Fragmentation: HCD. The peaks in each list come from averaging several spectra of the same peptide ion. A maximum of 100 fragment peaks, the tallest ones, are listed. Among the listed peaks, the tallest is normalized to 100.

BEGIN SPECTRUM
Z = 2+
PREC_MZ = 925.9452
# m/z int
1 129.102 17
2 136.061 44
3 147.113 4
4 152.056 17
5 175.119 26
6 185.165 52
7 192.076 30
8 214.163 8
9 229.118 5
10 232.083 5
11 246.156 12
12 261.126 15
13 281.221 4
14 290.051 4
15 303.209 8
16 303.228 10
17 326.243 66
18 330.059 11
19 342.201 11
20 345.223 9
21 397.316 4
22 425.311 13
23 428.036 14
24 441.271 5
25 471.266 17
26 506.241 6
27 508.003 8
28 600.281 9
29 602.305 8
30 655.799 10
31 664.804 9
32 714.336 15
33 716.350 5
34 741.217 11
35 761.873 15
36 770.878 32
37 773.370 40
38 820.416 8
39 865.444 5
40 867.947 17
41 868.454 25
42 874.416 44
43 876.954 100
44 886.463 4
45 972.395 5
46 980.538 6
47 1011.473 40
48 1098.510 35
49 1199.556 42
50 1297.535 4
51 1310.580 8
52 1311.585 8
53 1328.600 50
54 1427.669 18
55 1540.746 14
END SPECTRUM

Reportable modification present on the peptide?
Yes. Reportable: phosphorylation on S14.

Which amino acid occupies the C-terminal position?
R (arginine).

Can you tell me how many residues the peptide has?
Number of residues: 17.

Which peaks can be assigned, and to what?
175.119 [y1]; 185.165 [a2]; 229.118 [internal VE]; 246.156 [y2]; 326.243 [b3]; 342.201 [internal LVE]; 345.223 [y3]; 397.316 [a4]; 425.311 [b4]; 441.271 [internal VLVE]; 471.266 [y5-H3PO4]; 506.241 [y10-H3PO4++]; 600.281 [y12-H3PO4++]; 602.305 [y6-H3PO4]; 664.804 [y13-H3PO4++]; 714.336 [y14-H3PO4++]; 716.350 [y7-H3PO4]; 770.878 [y15-H3PO4++]; 773.370 [y8-H3PO4]; 820.416 [y16-H3PO4++]; 874.416 [y9-H3PO4]; 876.954 [parent-H3PO4++]; 972.395 [y9]; 980.538 [b9]; 1011.473 [y10-H3PO4]; 1098.510 [y11-H3PO4]; 1199.556 [y12-H3PO4]; 1297.535 [y12]; 1328.600 [y13-H3PO4]; 1427.669 [y14-H3PO4]; 1540.746 [y15-H3PO4]

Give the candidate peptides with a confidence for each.
- IVLVETSHTGNMGS[Phospho]VAR (99%)

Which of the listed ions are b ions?
b3, b4 and b9.